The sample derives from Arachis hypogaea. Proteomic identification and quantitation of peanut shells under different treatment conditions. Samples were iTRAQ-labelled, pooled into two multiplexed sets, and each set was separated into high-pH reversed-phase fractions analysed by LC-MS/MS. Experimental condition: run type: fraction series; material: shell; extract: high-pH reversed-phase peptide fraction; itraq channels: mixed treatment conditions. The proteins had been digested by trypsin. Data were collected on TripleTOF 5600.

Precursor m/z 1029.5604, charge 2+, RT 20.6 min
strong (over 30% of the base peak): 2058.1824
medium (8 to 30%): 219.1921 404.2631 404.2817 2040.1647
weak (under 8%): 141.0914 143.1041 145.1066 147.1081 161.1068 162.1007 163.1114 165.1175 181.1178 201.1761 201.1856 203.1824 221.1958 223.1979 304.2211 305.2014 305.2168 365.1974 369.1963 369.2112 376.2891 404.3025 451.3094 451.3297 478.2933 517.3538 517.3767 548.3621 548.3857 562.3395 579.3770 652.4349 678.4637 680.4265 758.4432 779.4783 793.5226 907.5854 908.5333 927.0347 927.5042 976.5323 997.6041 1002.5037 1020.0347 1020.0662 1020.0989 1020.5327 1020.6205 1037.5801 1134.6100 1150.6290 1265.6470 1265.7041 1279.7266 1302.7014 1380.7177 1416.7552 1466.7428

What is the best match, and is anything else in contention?
[+304.2054]-VIYLDENQTVQK[+304.2054] (firm, 99%)

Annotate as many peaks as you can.
ion	m/z
y_1	451.3094
y_2	579.3770
y_4	779.4783
y_7	1150.6290
y_8	1265.6470
b_1	404.2817
b_2	517.3538
b_3	680.4265
b_4	793.5226
b_5	908.5333
b_6	1037.5801
b_9	1380.7177
y_2-NH3	562.3395
b_7-NH3	1134.6100
a_1	376.2891
a_3	652.4349

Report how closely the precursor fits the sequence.
Computed m/z 1029.5882, giving -27.0 ppm error.